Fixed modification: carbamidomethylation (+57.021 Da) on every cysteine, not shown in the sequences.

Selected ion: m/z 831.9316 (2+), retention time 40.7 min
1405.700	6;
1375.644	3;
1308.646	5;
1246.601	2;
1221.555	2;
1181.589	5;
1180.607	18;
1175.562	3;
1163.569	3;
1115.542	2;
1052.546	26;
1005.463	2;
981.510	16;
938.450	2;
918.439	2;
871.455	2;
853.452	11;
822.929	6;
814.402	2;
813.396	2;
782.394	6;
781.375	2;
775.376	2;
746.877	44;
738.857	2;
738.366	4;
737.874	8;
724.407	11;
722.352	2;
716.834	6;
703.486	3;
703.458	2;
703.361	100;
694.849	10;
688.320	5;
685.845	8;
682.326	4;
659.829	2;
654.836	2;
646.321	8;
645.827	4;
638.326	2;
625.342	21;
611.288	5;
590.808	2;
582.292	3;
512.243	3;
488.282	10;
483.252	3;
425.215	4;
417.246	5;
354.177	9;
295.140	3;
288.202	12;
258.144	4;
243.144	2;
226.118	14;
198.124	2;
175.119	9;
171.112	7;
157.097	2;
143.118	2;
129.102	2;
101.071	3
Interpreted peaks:
m/z 175.119: y1
m/z 288.202: y2
m/z 417.246: y3
m/z 488.282: y4
m/z 625.342: y5
m/z 724.407: y6
m/z 853.452: y7
m/z 981.510: y8
m/z 1052.546: y9
m/z 1180.607: y10
m/z 590.808: y10²⁺
m/z 1308.646: y11
m/z 654.836: y11²⁺
m/z 1405.700: y12
m/z 703.361: y12²⁺
m/z 746.877: y13²⁺
m/z 782.394: y14²⁺
m/z 171.112: b2
m/z 258.144: b3
m/z 483.252: b5
m/z 1175.562: b11
m/z 1246.601: b12
m/z 1375.644: b13
m/z 1163.569: y10-NH3
m/z 582.292: y10-NH3²⁺
m/z 645.827: y11-H2O²⁺
m/z 646.321: y11-NH3²⁺
m/z 694.849: y12-NH3²⁺
m/z 737.874: y13-H2O²⁺
m/z 738.366: y13-NH3²⁺
m/z 143.118: a2
m/z 822.929: p-H2O²⁺
m/z 198.124: internal PQ-CO
m/z 226.118: internal PQ
m/z 354.177: internal PQQ
m/z 425.215: internal PQQA
m/z 101.071: imm Q
Leading candidate: VASPQQAQEVHAEIR
Posterior probability: 99%
Elemental formula: C70H115N23O24
Calculated mass: 1661.8485 Da
Share of listed intensity explained: 84%
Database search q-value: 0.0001
Neutral mass: 1661.849 Da

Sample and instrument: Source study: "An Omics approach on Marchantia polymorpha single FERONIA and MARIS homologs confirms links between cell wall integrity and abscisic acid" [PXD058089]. Species sampled: Marchantia polymorpha. The protease used was trypsin. These are HCD spectra acquired on Q Exactive Plus.